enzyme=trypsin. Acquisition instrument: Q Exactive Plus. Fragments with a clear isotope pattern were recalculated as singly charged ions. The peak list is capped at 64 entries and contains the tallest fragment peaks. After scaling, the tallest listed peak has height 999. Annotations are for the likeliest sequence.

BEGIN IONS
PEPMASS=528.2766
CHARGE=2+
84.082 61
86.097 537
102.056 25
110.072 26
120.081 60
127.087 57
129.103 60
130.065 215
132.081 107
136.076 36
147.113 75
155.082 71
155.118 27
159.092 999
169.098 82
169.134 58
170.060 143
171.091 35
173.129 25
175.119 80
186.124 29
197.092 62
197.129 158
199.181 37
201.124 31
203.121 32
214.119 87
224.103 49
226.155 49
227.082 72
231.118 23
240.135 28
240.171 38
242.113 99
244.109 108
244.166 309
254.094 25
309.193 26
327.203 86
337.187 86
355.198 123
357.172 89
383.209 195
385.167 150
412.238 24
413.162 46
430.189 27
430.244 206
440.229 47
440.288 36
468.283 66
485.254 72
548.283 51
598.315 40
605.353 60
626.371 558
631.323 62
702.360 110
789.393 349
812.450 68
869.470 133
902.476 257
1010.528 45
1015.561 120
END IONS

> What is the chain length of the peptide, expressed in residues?
8 residues long.

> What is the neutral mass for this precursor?
1054.539 Da [(m/z − 1.00728) × 2].

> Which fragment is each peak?
y1 (147.113), y2 (244.166), y3 (430.244), y5 (626.371), y6 (812.450), y7 (869.470), b2 (244.109), b3 (430.189), y1-18 (129.103), y2-18 (226.155), y3-18 (412.238), internal WPV (383.209), internal GWPV (440.229), K-17 immonium (84.082), W immonium (159.092)

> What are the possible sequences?
1. WGWPVWPK [99%]